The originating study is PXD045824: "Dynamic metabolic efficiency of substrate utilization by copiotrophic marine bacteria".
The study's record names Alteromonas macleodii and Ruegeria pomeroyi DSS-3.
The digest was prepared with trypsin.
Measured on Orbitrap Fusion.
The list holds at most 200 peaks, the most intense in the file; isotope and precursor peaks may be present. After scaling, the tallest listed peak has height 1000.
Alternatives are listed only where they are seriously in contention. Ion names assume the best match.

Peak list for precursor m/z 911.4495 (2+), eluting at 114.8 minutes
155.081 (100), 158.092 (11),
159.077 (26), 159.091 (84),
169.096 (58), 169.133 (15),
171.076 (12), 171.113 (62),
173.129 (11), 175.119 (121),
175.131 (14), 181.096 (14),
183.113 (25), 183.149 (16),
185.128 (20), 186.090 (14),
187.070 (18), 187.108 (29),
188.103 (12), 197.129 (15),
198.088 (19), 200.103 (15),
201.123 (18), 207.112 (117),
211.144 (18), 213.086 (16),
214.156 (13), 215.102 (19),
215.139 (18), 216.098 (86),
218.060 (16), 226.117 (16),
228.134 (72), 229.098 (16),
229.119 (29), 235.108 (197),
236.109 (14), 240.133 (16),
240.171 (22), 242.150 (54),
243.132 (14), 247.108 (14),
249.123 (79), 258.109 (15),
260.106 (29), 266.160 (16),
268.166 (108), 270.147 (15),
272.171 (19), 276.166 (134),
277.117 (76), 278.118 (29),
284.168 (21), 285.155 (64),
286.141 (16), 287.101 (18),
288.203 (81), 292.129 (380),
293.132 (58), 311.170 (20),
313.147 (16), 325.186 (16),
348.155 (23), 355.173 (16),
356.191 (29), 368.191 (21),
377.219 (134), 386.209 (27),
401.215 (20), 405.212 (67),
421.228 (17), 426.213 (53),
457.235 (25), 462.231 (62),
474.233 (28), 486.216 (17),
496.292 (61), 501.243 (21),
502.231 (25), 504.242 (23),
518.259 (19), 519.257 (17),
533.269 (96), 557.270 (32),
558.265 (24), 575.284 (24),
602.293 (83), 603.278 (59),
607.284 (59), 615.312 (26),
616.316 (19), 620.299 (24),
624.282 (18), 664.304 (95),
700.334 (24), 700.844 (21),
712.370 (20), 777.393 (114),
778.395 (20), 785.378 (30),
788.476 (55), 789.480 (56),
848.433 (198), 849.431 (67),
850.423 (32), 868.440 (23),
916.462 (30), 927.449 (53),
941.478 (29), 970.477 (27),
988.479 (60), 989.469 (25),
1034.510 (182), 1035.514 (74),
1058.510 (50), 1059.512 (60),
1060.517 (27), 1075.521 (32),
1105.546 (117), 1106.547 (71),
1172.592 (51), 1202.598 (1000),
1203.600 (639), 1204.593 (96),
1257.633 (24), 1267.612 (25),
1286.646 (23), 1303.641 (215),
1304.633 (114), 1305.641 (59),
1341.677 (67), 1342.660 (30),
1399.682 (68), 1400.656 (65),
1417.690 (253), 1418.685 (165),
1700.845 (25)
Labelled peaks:
y1 +R 175.12
y2 +T 276.17
y4 +GE 462.23
y5 +A 533.27
y6 +M 664.30
y7 +L 777.39
y8 +A 848.43
y9 +W 1034.51
y10 +A 1105.55
y11 +P 1202.60
y12 +T 1303.64
b2 +YA 235.11
b3 +G 292.13
b4 +L 405.21
b6 +NT 620.30
b14 1417.69
y1-NH3 158.09
b5-H2O 501.24
b5-NH3 502.23
b6-H2O 602.29
b6-NH3 603.28
b7-NH3 700.33
b13-H2O 1342.66
b14-H2O 1399.68
b14-NH3 1400.66
a2 207.11
a4 377.22
GE-CO internal 159.08
PA internal 169.10
GL internal 171.11
AL internal 185.13
GE internal 187.07
NT-CO internal 188.10
NT-H2O internal 198.09
NT internal 216.10
LN internal 228.13
AGL internal 242.15
AGE internal 258.11
MAG internal 260.11
TPA internal 270.15
GLN internal 285.16
PAW internal 355.17
AGLN internal 356.19
PAWA internal 426.21
imm(W) 159.09
b2 isotope 236.11
b3 isotope 293.13
y7 isotope 778.40
y8 isotope 849.43
y9 isotope 1035.51
y10 isotope 1106.55
y11 isotope 1203.60
y11 2nd isotope 1204.59
b14 isotope 1418.69
Rank 1: YAGLNTPAWALMAGETR
Estimated confidence: firm, 99%
Other possibilities: none in contention
Mods: none
Chemical formula: C81H124N22O24S
Calculated monoisotopic mass: 1820.8880 Da
Error: -1.9 ppm
Backbone bonds with an ion: 15 of 16
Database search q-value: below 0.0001
Organism: Ruegeria pomeroyi
Neutral mass: 1820.884 Da